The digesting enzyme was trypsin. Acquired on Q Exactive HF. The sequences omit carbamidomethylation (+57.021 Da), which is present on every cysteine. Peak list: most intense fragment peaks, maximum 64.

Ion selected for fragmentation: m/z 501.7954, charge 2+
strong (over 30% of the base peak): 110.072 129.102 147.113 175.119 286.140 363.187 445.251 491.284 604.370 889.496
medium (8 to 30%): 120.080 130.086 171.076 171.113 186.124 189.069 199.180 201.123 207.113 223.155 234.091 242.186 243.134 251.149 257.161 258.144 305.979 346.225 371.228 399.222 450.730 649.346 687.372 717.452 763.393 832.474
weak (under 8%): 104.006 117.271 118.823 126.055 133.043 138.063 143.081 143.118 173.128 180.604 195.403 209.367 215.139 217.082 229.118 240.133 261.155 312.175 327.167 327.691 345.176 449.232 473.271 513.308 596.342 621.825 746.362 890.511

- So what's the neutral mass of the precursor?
  Using (m/z − 1.00728) × 2, the mass is 1001.576 Da.

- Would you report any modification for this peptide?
  No, there is none to report.

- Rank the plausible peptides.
  IGDIIKSEK (very strong)

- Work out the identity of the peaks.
  147.113 = y1 | 363.187 = y3 | 491.284 = y4 | 604.370 = y5 | 717.452 = y6 | 832.474 = y7 | 889.496 = y8 | 445.251 = y8^2+ | 171.113 = b2 | 286.140 = b3 | 399.222 = b4 | 129.102 = y1-H2O | 130.086 = y1-NH3 | 345.176 = y3-H2O | 473.271 = y4-H2O | 143.118 = a2 | 258.144 = a3 | 371.228 = a4 | 201.123 = int DI-CO | 217.082 = int SE | 229.118 = int DI | 242.186 = int IK

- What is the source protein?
  E3 UFM1-protein ligase 1 (UFL1, O94874), residues 97 to 105.